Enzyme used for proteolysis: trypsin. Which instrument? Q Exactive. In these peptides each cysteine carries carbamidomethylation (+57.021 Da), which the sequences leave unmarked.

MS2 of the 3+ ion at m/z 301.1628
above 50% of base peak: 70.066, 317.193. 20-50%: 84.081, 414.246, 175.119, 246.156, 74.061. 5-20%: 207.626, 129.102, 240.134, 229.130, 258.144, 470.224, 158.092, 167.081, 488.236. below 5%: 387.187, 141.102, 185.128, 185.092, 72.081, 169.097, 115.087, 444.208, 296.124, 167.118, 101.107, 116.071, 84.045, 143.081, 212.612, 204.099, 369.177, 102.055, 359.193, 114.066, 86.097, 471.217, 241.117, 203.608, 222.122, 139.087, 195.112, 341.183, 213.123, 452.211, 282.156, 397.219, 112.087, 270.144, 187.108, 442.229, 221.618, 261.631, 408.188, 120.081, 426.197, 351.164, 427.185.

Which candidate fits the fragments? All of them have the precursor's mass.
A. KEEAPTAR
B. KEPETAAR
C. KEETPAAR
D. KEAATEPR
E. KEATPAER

Chosen: C (KEETPAAR).

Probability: 99%
Identified fragments:
70.07  Imm-P
74.06  Imm-T
84.05  Imm-E-H2O
84.08  Imm-K-NH3
101.11  a1
102.06  Imm-E
112.09  Imm-R-NH3
115.09  internal AA-CO
141.10  internal PA-CO
143.08  internal AA
158.09  y1-NH3
169.10  internal PA
175.12  y1
185.09  b3-H2O++
207.63  y4++
229.13  y2-NH3
240.13  b2-H2O
241.12  b2-NH3
246.16  y2
258.14  b2
270.14  internal TPA
317.19  y3
341.18  internal TPAA
359.19  a3
369.18  b3-H2O
387.19  b3
397.22  y4-NH3
414.25  y4
470.22  b4-H2O
488.24  b4